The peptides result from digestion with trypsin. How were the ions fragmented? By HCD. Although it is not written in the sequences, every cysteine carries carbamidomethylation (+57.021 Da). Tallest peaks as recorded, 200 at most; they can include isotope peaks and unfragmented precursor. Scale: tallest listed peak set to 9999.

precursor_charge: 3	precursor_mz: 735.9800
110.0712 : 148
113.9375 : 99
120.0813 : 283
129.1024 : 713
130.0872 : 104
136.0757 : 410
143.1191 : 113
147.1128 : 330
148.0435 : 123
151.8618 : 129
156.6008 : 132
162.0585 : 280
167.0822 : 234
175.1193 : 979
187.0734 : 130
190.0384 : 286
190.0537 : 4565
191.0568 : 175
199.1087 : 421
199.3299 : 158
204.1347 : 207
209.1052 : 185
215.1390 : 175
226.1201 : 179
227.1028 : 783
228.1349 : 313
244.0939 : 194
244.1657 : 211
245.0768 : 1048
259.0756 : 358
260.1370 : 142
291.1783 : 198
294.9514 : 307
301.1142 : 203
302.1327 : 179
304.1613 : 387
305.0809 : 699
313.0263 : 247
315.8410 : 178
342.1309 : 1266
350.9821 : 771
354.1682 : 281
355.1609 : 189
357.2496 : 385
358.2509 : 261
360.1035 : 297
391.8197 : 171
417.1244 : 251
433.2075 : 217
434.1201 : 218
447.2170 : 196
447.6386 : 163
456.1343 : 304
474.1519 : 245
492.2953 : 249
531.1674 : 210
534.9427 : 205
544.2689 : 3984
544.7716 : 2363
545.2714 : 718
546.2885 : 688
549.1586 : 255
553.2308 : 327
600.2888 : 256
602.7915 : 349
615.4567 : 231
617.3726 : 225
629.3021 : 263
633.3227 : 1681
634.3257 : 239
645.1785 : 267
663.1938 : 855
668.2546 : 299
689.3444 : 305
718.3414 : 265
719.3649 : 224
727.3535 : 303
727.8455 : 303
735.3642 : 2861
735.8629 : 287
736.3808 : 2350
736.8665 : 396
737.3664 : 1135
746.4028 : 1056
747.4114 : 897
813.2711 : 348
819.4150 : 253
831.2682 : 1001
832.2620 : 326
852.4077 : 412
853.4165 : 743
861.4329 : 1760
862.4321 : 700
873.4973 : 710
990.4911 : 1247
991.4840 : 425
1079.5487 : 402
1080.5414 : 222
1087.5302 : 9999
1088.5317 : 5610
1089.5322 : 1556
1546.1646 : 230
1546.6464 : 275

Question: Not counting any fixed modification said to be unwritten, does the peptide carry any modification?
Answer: Yes, the following: acetylation on the N-terminus and oxidation on M1.

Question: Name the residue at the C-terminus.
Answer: The residue is arginine (R).

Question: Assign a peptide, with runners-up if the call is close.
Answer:
#1 (ac)-M(ox)DEDGGGEGGGVPEDLSLEER, probability 0.99

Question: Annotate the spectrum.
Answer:
  1087.5302 y9
  1088.5317 y9 iso1
  190.0537 b1
  544.2689 y9++
  544.7716 y9++ iso1
  861.4329 y7
  633.3227 y5
  1089.5322 y9 iso2
  342.1309 PED internal
  746.4028 y6
  245.0768 DE internal
  175.1193 y1
  747.4114 y6 iso1
  663.1938 b6
  227.1028 PE internal
  545.2714 y9++ iso2
  862.4321 y7 iso1
  305.0809 b2
  546.2885 y4
  199.1087 PE-CO internal
  304.1613 y2
  360.1035 DED internal
  162.0585 a1
  645.1785 b6-H2O
  417.1244 DEDG internal
  634.3257 y5 iso1
  434.1201 b3
  433.2075 y3
  301.1142 GGGE internal
  244.0939 GGE internal
  191.0568 b1 iso1
  187.0734 GE internal